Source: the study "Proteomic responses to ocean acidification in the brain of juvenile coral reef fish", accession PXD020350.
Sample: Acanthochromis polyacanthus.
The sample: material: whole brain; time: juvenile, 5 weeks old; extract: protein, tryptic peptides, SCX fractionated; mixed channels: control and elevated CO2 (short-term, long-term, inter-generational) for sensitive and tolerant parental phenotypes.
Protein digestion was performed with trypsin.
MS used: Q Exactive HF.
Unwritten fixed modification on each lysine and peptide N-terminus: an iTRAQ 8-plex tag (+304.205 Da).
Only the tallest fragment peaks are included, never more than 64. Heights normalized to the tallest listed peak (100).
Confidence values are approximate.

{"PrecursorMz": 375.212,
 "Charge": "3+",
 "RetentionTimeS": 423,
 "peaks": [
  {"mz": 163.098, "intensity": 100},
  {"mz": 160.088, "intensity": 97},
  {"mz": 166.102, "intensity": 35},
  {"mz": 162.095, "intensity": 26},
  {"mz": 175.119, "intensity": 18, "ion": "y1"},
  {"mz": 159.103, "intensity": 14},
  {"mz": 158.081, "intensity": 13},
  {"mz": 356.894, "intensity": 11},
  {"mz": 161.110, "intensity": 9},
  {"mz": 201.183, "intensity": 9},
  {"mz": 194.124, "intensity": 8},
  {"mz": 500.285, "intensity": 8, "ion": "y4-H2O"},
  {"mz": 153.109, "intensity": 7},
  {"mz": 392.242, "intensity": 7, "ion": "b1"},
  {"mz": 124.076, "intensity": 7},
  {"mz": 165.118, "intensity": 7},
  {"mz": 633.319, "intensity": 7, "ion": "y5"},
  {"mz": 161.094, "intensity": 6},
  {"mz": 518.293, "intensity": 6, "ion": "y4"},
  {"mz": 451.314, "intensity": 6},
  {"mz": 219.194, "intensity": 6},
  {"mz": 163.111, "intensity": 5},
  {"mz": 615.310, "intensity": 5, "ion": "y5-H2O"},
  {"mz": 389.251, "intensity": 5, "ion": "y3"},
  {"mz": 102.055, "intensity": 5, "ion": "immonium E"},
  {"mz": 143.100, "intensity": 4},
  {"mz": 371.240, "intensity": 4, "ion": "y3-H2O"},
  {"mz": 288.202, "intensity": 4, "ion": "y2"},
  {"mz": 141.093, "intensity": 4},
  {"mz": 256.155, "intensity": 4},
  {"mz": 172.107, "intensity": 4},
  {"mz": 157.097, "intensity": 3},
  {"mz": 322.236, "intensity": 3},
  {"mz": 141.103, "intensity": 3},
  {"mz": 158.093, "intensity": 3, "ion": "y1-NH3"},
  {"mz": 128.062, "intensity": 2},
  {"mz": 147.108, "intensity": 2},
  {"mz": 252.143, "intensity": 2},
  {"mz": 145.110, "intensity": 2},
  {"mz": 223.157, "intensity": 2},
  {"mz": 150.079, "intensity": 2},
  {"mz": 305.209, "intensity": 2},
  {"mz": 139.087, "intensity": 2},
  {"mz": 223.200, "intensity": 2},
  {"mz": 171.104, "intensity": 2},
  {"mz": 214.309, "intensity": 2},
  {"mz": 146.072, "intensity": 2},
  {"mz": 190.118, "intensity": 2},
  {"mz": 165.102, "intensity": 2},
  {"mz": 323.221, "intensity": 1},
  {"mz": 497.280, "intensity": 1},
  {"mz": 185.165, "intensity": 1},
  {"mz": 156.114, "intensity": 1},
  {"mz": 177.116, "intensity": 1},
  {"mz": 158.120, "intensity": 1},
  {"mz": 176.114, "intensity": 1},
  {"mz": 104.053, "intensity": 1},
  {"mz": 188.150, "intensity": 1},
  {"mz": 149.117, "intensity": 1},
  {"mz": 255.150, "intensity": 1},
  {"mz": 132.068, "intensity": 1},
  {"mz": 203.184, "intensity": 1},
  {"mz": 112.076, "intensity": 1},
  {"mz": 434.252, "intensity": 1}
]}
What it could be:
#1 SVDETLR | good, 90%
Mods: only the fixed ones | Elemental formula: C40[13C]7H82N13[15N]O17 | Calculated mass: 1122.6188 Da | Matched intensity: 14% | Bond coverage: 6 of 6 | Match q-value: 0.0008 | Neutral mass: 1122.614 Da | Order not shown by the fragments: none